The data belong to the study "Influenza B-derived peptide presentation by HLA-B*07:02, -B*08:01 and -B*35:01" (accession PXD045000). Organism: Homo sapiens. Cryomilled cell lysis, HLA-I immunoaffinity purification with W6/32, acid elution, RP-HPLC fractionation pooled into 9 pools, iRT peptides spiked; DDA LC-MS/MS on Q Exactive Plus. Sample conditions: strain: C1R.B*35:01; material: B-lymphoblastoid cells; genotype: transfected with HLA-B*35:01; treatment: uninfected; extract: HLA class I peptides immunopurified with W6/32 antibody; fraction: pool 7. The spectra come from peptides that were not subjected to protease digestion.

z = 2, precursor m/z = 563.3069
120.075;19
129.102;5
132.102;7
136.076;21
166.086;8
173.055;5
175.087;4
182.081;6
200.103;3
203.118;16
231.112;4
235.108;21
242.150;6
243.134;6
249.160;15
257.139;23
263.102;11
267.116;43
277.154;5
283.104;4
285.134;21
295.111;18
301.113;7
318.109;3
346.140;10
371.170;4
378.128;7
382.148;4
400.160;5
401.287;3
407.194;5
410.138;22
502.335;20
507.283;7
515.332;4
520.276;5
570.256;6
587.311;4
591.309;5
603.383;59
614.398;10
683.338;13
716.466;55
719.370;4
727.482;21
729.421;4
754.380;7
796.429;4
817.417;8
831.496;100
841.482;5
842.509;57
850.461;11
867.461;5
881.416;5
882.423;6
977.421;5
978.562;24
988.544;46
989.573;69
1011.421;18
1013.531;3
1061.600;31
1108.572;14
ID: M(ox)FDLTTRLI [99%]
Formula: C50H84N12O15S | Calculated mass: 1124.5900 Da | Mass error: +8.2 ppm | Matched intensity: 39% | Bond coverage: 8 of 8 | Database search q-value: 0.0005 | Neutral mass: 1124.599 Da | Residues the ladder does not order: none
Ion assignments: 132.102 is y1 | 231.112 is b2-CH4SO | 267.116 is a2 | 295.111 is b2 | 346.140 is b3-CH4SO | 401.287 is y3 | 410.138 is b3 | 502.335 is y4 | 603.383 is y5 | 716.466 is y6 | 817.417 is b7-CH4SO | 831.496 is y7 | 881.416 is b7 | 882.423 is b7 iso1 | 978.562 is y8
Probably co-isolated: HFDIVIRNL/2 at m/z 563.83, with 285.134 is b2 | 400.160 is b3 | 515.332 is y4 | 614.398 is y5 | 727.482 is y6 | 842.509 is y7 | 989.573 is y8